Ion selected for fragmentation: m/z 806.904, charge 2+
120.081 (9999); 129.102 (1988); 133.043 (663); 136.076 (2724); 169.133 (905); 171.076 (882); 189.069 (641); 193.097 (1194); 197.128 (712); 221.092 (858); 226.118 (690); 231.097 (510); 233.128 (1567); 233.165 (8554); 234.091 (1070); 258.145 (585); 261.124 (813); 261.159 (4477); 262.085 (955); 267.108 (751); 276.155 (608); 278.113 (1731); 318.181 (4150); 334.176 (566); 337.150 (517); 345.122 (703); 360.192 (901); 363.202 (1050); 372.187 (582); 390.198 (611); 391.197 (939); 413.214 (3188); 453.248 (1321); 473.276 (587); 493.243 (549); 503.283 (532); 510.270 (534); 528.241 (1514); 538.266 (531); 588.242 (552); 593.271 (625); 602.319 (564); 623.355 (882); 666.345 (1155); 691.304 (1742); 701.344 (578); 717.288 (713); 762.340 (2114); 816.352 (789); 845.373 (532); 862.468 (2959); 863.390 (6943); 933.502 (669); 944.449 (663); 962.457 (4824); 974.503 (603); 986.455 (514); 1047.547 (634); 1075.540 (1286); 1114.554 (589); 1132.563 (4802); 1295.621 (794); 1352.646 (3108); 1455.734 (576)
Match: FLGYGLVTAYDHEK, probability 99%
Monoisotopic mass: 1611.7933 Da
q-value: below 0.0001
Precursor neutral mass: 1611.793 Da
Marked peaks: 120.081 -> immonium F, 129.102 -> y1-H2O, 136.076 -> immonium Y, 193.097 -> internal GY-CO, 221.092 -> internal GY, 233.165 -> a2, 258.145 -> y2-H2O, 261.159 -> b2, 267.108 -> internal HE, 276.155 -> y2, 278.113 -> internal GYG, 318.181 -> b3, 334.176 -> internal LGY, 391.197 -> internal LGYG, 413.214 -> y3, 510.270 -> a5, 528.241 -> y4, 538.266 -> b5, 691.304 -> y5, 762.340 -> y6, 845.373 -> y7-H2O, 863.390 -> y7, 944.449 -> y8-H2O, 962.457 -> y8, 1075.540 -> y9, 1114.554 -> y10-H2O, 1132.563 -> y10, 1295.621 -> y11, 1352.646 -> y12

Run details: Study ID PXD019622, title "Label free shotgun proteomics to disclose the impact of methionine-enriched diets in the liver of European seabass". The biological material was derived from Dicentrarchus labrax. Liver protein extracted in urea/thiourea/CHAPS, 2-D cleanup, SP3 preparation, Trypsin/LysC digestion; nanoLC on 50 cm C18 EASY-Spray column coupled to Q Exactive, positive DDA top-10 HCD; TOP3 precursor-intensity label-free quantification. Experimental condition: material: liver; time: 85 days of feeding. Digest: trypsin. Note that the instrument was Q Exactive.